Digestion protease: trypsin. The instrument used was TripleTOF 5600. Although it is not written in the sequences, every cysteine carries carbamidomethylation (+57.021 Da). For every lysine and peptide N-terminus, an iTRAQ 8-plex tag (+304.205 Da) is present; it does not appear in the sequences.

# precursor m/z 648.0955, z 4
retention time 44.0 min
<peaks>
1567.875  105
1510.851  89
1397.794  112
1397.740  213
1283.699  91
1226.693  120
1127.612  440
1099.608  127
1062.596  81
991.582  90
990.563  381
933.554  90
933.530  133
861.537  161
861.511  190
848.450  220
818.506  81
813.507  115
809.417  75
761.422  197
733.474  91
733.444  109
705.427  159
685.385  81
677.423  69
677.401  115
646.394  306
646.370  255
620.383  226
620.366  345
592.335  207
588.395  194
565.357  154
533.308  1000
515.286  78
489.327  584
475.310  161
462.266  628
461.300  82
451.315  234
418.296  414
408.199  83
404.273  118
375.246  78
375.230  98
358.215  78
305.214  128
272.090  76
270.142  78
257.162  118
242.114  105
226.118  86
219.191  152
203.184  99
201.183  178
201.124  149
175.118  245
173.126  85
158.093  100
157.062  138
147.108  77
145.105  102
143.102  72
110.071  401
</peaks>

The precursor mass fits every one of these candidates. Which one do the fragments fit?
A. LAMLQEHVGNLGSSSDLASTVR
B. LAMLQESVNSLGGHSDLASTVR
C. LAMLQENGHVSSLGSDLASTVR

Candidate A. b and y ions matched: 19 for A, 13 for B and 14 for C.

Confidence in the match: 0.99
Fragment ions: 110.071 -> H immonium; 158.093 -> y1-NH3; 173.126 -> int TV-CO; 175.118 -> y1; 201.124 -> int TV; 257.162 -> y2-NH3; 305.214 -> tag ion; 358.215 -> y3-NH3; 375.230 -> y3; 408.199 -> int HVGN; 418.296 -> b1; 462.266 -> y4; 489.327 -> b2; 515.286 -> y5-H2O; 533.308 -> y5; 620.366 -> b3; 646.394 -> y6; 733.444 -> b4; 761.422 -> y7; 848.450 -> y8; 861.511 -> b5; 990.563 -> b6; 1127.612 -> b7; 1226.693 -> b8; 1283.699 -> b9; 1397.740 -> b10; 1510.851 -> b11; 1567.875 -> b12